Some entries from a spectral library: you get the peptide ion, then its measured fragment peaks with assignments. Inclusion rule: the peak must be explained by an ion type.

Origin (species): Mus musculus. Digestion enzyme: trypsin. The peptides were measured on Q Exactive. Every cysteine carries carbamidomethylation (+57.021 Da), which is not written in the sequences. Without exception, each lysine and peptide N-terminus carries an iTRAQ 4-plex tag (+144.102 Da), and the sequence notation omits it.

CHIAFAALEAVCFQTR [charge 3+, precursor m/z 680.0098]
110.071		59 <immonium H>
120.081		100 <immonium F>
145.108		40 <tag ion>
175.119		68 <y1>
278.145		19 <b3^2>
313.664		59 <b4^2>
387.197		72 <b5^2>
422.716		75 <b6^2>
442.199		50 <b2>
458.236		29 <b7^2>
551.294		24 <y4>
555.283		24 <b3>
626.321		46 <b4>
711.324		51 <y5>
773.390		18 <b5>
810.392		37 <y6>
844.428		27 <b6>
881.431		45 <y7>
915.462		19 <b7>
1010.469		36 <y8>
Confidence: 0.99

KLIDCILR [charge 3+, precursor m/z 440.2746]
133.043		12 <immonium C(cam)>
145.109		29 <tag ion>
158.092		20 <y1-NH3>
175.119		90 <y1>
209.156		92 <b1^2>
246.127		26 <internal CI-CO>
265.699		50 <b2^2>
271.176		26 <y2-NH3>
274.122		14 <internal CI>
276.065		33 <internal DC>
288.203		23 <y2>
322.241		21 <b3^2>
379.754		83 <b4^2>
389.149		21 <internal IDC>
401.287		19 <y3>
417.307		14 <b1>
459.770		22 <b5^2>
530.391		12 <b2>
561.318		100 <y4>
676.345		95 <y5>
758.502		15 <b4>
789.429		29 <y6>
902.514		22 <y7>
Confidence: 0.99

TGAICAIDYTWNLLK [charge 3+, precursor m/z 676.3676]
136.076		100 <immonium Y>
145.108		18 <tag ion>
159.092		68 <immonium W>
291.215		75 <y1>
374.215		30 <b3>
404.299		48 <y2>
487.299		42 <b4>
517.382		20 <y3>
631.426		26 <y4>
647.329		27 <b5>
718.367		50 <b6>
817.509		17 <y5>
831.452		16 <b7>
946.478		40 <b8>
Confidence: 0.99

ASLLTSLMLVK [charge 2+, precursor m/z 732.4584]
145.108		26 <tag ion>
201.123		22 <internal SL>
291.215		100 <y1>
303.177		41 <b2>
388.267		39 <a3>
390.283		68 <y2>
398.251		15 <b3-H2O>
416.262		66 <b3>
501.352		19 <a4>
503.366		42 <y3>
529.346		44 <b4>
634.408		29 <y4>
699.419		20 <b6-H2O>
717.425		17 <b6>
812.498		28 <b7-H2O>
830.514		16 <b7>
834.524		17 <y6>
935.576		33 <y7>
1048.648		15 <y8>
Confidence: 0.99